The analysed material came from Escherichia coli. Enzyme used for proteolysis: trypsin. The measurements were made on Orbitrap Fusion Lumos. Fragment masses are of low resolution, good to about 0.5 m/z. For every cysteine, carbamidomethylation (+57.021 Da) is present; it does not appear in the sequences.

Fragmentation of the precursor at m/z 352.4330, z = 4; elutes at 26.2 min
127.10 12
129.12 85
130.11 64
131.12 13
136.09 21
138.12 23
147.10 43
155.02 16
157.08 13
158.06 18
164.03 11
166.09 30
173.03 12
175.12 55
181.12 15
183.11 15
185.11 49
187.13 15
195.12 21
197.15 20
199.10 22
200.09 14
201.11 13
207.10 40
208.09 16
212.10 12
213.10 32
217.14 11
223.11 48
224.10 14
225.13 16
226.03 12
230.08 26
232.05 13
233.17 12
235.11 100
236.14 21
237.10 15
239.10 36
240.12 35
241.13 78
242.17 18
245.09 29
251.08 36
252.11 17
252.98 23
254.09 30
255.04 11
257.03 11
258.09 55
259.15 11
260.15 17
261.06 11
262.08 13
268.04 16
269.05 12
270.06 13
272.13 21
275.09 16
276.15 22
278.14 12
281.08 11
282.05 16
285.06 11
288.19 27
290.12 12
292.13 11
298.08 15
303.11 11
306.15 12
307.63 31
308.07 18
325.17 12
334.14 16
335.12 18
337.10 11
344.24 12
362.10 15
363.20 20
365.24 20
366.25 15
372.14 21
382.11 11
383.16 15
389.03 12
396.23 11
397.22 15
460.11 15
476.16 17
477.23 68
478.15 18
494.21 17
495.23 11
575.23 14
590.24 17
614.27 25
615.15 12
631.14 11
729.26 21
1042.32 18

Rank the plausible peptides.
TRPCNFHPHLK
Estimated confidence: probable

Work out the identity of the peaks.
y1 = 147.10, y2 = 260.15, y3 = 397.22, y4 = 494.21, y9++ = 575.23, y1-H2O = 129.12, b2-NH3 = 241.13, a2 = 230.08, b2 or b4++ = 258.09, b10++ or y5 = 631.14

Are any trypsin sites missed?
None.

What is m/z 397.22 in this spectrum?
m/z 397.22 represents y3, namely the last 3 residues (HLK), charge 1+.

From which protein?
Molybdenum cofactor biosynthesis protein B (moaB, P0AF00), residues 159 to 169.